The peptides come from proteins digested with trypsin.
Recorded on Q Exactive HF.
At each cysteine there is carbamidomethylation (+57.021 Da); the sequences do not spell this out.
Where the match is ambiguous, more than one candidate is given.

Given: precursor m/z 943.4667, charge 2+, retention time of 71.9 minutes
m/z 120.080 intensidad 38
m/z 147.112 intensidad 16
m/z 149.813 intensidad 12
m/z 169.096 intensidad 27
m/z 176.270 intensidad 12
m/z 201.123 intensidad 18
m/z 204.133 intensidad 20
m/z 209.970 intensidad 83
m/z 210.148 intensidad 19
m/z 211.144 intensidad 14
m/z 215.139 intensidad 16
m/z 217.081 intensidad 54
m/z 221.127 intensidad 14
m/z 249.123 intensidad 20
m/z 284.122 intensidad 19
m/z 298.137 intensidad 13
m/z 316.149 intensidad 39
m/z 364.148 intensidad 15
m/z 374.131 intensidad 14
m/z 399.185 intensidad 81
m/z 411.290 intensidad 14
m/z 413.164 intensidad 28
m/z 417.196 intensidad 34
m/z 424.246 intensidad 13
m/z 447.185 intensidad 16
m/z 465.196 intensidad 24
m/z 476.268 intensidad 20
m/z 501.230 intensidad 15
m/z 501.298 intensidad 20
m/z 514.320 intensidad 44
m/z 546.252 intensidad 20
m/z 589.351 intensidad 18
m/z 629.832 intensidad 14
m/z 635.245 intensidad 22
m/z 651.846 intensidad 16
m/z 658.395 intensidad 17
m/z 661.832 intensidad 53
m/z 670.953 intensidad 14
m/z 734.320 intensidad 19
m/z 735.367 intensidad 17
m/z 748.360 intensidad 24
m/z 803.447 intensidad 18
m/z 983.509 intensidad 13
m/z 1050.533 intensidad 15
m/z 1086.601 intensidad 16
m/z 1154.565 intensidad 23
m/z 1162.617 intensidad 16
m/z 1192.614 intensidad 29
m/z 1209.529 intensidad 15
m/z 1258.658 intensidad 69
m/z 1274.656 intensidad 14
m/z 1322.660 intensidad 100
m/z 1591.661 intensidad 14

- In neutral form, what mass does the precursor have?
  1884.919 Da, where the mass equals 2 times (m/z − 1.00728).

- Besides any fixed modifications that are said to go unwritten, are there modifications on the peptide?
  Yes. To be listed: oxidation on M10.

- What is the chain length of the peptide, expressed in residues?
  Its length is 17 residues.

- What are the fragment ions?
  147.11 → y1
476.27 → y4
589.35 → y5
803.45 → y7
1154.57 → y10
1322.66 → y12
661.83 → y12²⁺
735.37 → y13²⁺
217.08 → b2
316.15 → b3
417.20 → b4
1258.66 → y12-CH4SO
629.83 → y12-CH4SO²⁺
298.14 → b3-H2O
399.19 → b4-H2O
546.25 → b5-H2O
169.10 → PA internal
201.12 → VT internal
221.13 → TF-CO internal
249.12 → TF internal
635.25 → PAGFM[Oxidation]D internal
120.08 → immonium F

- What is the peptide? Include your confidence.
  - TDVTFPAGFM[Oxidation]DVISIEK | 99%

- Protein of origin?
  40S ribosomal protein S4 (LOC116290685, A0A6P8HDA6, Actinia tenebrosa), residues 106 to 122.

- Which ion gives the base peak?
  The peak at m/z 1322.660 is the ion y12, which here means the last 12 residues (PAGFMDVISIEK), charge 1+.

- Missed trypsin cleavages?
  Missed sites: 0.

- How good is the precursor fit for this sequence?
  The error is +0.5 ppm relative to the theoretical m/z of 943.4662.